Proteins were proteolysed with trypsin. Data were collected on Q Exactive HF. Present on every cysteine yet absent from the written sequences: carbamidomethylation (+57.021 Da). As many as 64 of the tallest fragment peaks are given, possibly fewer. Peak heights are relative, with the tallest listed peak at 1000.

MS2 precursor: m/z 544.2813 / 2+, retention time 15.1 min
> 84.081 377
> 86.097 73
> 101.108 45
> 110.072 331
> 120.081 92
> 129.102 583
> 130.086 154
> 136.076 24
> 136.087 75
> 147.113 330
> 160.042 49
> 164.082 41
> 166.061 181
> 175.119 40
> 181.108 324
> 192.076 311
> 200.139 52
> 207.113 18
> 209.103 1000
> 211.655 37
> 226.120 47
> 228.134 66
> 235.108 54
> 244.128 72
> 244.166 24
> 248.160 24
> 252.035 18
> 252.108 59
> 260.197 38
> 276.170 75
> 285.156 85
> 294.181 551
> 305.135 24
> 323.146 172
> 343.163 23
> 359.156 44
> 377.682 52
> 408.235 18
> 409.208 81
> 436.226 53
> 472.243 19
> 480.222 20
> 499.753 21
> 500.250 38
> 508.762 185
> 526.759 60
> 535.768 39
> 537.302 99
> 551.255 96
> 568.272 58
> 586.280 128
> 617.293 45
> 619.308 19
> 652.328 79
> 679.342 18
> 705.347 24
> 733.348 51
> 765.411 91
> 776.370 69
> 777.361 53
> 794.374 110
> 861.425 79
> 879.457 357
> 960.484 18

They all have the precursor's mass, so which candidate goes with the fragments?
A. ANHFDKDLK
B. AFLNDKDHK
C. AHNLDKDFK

Option C, AHNLDKDFK. Ion matches (b and y): 5 for A, 2 for B and 13 for C.

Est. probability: 0.99
What each peak is: y1 +K = 147.113, y2 +F = 294.181, y3 +D = 409.208, y4 +K = 537.302, y5 +D = 652.328, y6 +L = 765.411, y7 +N = 879.457, y8^2 +H = 508.762, b2 +AH = 209.103, b3 +N = 323.146, b4 +L = 436.226, b5 +D = 551.255, b7 +KD = 794.374, y1-H2O = 129.102, y1-NH3 = 130.086, y2-H2O = 276.170, y8-H2O^2 = 499.753, y8-NH3^2 = 500.250, b3-H2O = 305.135, b7-H2O = 776.370, a2 = 181.108, a4 = 408.235, parent-NH3^2 = 535.768, NL-CO internal = 200.139, NL internal = 228.134, DK internal = 244.128, HN internal = 252.108, NLD internal = 343.163, DKD internal = 359.156, LDKD internal = 472.243, HNLD internal = 480.222, immonium K-NH3 = 84.081, immonium L/I = 86.097, immonium K = 101.108, immonium H = 110.072, immonium F = 120.081